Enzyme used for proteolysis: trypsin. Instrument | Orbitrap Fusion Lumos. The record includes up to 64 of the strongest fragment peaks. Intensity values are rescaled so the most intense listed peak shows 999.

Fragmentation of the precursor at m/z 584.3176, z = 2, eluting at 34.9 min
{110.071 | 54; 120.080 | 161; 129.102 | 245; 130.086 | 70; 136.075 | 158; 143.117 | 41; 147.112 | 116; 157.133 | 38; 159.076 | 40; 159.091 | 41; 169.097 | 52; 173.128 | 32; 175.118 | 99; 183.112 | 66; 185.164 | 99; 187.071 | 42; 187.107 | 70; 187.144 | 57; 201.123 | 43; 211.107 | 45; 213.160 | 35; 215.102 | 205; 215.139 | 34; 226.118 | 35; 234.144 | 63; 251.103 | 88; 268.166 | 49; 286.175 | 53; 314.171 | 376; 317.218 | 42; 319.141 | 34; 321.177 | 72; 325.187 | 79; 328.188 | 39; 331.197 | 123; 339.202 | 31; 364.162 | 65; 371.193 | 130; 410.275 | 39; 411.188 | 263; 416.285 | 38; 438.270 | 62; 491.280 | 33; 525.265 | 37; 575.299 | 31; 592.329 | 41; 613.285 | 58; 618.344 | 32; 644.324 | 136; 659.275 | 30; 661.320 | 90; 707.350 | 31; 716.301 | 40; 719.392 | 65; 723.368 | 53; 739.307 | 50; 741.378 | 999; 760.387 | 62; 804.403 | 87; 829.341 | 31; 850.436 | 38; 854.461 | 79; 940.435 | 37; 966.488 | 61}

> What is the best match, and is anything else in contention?
#1 VDVLPPTDPSK [confident, 99%]

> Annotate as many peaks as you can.
129.10	y1-18
130.09	y1-17
147.11	y1
185.16	internal-VL-28
187.11	a2
213.16	internal-VL
215.10	b2
234.14	y2
286.18	a3
314.17	b3
328.19	internal-DVL
331.20	y3
371.19	y7^2
411.19	internal-PPTD
644.32	y6
723.37	y7-18
741.38	y7
854.46	y8

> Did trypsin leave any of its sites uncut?
The peptide contains none.